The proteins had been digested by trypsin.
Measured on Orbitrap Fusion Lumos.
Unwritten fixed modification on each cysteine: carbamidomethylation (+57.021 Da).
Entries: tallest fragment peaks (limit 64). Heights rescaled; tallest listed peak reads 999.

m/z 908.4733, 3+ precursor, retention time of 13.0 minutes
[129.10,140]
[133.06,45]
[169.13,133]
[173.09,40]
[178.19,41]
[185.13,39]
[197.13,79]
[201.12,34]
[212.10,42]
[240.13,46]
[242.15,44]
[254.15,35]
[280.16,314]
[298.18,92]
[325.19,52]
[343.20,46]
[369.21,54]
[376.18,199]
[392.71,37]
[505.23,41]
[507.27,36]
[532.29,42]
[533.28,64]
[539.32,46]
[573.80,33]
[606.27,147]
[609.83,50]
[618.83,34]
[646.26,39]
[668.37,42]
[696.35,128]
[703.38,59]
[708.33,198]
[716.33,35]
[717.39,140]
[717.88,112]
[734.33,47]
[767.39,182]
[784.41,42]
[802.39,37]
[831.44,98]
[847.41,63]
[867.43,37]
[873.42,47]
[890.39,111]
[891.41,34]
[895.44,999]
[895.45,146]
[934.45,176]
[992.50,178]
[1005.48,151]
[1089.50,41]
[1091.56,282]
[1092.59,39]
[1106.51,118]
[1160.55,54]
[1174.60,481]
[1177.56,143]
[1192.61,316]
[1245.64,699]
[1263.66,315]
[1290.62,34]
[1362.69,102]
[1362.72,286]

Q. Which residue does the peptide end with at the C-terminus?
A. Asparagine [N].

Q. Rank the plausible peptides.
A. M(ox)QLHGIAQPVTAVALATASLQTEKDN [0.99]

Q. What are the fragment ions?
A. 133.06 is y1 | 169.13 is internal PV-28 | 173.09 is internal TA | 185.13 is internal IA | 197.13 is internal PV | 201.12 is internal VT | 212.10 is b2-64 | 242.15 is internal QL | 280.16 is internal PVT-18 | 298.18 is internal PVT | 325.19 is b3-64 | 343.20 is internal LQT | 369.21 is internal PVTA | 376.18 is y3 | 505.23 is y4 | 539.32 is internal PVTAVA | 606.27 is y5 | 696.35 is b6 | 703.38 is b7-64 | 716.33 is y6-18 | 717.39 is b14^2 | 734.33 is y6 | 767.39 is b7 | 831.44 is b8-64 | 847.41 is y7 | 895.45 is b8 | 934.45 is y8 | 992.50 is b9 | 1005.48 is y9 | 1089.50 is y10-17 | 1091.56 is b10 | 1106.51 is y10 | 1160.55 is y11-17 | 1174.60 is b23^2 | 1177.56 is y11 | 1192.61 is b11 | 1245.64 is b12-18 | 1263.66 is b12 | 1362.72 is b13

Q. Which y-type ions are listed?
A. y1, y3, y4, y5, y6, y7, y8, y9, y10 and y11.

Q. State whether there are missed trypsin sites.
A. 1: after K24.

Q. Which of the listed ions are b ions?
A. b6, b7, b8, b9, b10, b11, b12, b13, b14 and b23.

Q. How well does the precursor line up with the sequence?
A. The error is +0.8 ppm, given a calculated m/z of 908.4726.